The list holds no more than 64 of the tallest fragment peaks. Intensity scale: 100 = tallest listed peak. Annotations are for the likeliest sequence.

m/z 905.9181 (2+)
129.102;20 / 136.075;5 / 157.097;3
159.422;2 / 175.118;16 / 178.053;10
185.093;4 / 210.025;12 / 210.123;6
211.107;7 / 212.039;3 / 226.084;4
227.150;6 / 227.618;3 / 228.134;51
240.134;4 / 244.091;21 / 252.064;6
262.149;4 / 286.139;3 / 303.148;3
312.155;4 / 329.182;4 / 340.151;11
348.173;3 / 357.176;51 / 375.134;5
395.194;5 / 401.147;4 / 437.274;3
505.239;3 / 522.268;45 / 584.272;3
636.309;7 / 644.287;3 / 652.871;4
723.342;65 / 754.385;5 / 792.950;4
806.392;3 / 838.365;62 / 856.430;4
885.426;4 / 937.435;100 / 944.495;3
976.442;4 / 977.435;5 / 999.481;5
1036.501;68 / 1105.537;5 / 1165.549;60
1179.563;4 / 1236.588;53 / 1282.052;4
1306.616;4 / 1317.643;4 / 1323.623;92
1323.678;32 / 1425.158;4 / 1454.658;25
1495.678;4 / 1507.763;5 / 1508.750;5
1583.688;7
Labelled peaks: 175.118 (y1 +R), 262.149 (y2 +S), 522.268 (y4 +PY), 636.309 (y5 +N), 723.342 (y6 +S), 838.365 (y7 +D), 937.435 (y8 +V), 1036.501 (y9 +V), 1165.549 (y10 +E), 1236.588 (y11 +A), 1323.623 (y12 +S), 1454.658 (y13 +M), 1583.688 (y14 +E), 228.134 (b2 +LN), 357.176 (b3 +E), 505.239 (y4-NH3), 210.123 (b2-H2O), 211.107 (b2-NH3), 340.151 (b3-NH3), 329.182 (a3), 226.084 (internal-NE-H2O), 244.091 (internal-NE), 375.134 (internal-NEM), 136.075 (Imm-Y)
Proposed peptide: LNEMSAEVVDSNPYSR - 0.99
Modified residues: none | Precursor mass error: +0.7 ppm | Matched intensity: 78% | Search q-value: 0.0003 | From protein: Ubiquitin-like modifier-activating enzyme 5 (NEMVEDRAFT_v1g189522, A7SGA5) | Residues: 33-48 | Measured neutral mass: 1809.822 Da | Order not fixed by the main ion series: L1-N2, P13-Y14

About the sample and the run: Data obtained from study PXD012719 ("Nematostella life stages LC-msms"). The sample was sourced from Nematostella vectensis. The study compares proteomes, especially toxin abundances, across life stages of the sea anemone Nematostella vectensis. Unfertilized eggs (4 replicates) were re-run separately from other stages to avoid carry-over of abundant adult toxins, and one adult female sample was re-run for comparability with the earlier dataset. The proteins were cleaved with trypsin. Spectra were acquired on Q Exactive. Where isotope peaks gave a fragment's charge, it was converted to its singly charged m/z.